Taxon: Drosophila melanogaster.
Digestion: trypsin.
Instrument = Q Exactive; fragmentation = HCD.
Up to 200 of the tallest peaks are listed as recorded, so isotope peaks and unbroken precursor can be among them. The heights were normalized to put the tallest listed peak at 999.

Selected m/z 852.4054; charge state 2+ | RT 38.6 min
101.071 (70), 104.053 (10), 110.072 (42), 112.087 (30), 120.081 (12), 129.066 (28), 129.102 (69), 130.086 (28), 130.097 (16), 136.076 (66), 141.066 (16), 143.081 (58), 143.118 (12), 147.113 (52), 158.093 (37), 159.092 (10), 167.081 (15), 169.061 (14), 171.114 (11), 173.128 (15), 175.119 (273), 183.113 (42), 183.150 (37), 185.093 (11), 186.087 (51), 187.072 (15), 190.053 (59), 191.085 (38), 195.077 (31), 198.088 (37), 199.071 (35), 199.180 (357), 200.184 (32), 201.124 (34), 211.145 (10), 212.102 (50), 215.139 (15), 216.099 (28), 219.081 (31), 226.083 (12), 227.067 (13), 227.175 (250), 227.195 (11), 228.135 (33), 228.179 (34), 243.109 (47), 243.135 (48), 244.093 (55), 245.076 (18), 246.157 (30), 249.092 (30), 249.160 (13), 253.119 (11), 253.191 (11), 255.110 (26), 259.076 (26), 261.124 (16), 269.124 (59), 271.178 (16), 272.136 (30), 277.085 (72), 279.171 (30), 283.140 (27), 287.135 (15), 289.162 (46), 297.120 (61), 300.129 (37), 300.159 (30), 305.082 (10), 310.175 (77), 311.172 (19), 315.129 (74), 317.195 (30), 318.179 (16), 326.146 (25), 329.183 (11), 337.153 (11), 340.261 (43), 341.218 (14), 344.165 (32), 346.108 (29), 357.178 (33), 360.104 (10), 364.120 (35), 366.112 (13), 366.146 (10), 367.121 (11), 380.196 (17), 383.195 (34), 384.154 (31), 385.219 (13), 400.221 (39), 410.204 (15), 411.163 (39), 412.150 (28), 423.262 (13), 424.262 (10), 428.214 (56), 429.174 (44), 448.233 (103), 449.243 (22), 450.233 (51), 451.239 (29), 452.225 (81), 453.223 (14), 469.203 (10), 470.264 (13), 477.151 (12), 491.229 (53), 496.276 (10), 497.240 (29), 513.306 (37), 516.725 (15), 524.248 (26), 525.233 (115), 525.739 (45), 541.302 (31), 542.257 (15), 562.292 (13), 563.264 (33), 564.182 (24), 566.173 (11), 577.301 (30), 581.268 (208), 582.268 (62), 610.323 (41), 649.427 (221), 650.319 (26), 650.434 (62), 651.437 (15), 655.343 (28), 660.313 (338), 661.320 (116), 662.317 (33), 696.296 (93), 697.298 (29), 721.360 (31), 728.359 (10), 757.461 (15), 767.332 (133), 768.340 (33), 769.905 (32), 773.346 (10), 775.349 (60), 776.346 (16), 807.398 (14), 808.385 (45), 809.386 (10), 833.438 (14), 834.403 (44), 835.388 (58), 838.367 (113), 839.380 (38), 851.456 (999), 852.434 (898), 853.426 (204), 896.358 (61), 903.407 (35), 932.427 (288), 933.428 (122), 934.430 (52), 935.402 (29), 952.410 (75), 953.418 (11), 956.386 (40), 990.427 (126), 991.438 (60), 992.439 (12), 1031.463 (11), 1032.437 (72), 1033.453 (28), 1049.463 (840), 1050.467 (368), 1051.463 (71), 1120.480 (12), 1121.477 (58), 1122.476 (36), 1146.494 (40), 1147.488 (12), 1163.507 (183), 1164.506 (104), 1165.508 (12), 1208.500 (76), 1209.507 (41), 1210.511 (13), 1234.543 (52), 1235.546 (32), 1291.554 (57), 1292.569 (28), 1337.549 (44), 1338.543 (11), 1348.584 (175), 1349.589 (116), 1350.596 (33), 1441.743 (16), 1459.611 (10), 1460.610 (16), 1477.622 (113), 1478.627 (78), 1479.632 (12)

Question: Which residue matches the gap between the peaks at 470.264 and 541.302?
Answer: The match is alanine (A): gap 71.038, residue mass 71.037.

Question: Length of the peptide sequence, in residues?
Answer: 16 residues long.

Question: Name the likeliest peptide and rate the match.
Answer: ILEGGANPNAADEYNR - almost certain, 99%

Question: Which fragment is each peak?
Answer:
101.071,internal GA-28
112.087,imm. R-17
129.066,internal GA
136.076,imm. Y
143.081,internal AA
158.093,y1-17
169.061,internal EG-18
175.119,y1
186.087,internal AN
187.072,internal EG
199.180,a2
200.184,a2+i
212.102,internal NP
215.139,internal LE-28
226.083,internal EGG-18
227.067,internal DE-18
227.175,b2
228.179,b2+i
243.109,internal GAN
243.135,internal LE
244.093,internal EGG
245.076,internal DE
272.136,y2-17
283.140,internal ANP
289.162,y2
300.129,internal GGAN
315.129,internal EGGA
326.146,internal NPN
357.178,internal LEGG
452.225,y3
469.203,internal PNAAD
470.264,b5
513.306,a6
516.725,y9-17^2
525.233,y9^2
525.739,y9^2+i
541.302,b6
581.268,y4
582.268,y4+i
655.343,b7
696.296,y5
697.298,y5+i
767.332,y6
768.340,y6+i
838.367,y7
952.410,y8
953.418,y8+i
1031.463,y9-18
1032.437,y9-17
1049.463,y9
1050.467,y9+i
1051.463,y9+2i
1163.507,y10
1164.506,y10+i
1165.508,y10+2i
1234.543,y11
1235.546,y11+i
1291.554,y12
1348.584,y13
1349.589,y13+i
1350.596,y13+2i
1459.611,y14-18
1460.610,y14-17
1477.622,y14
1478.627,y14+i
1479.632,y14+2i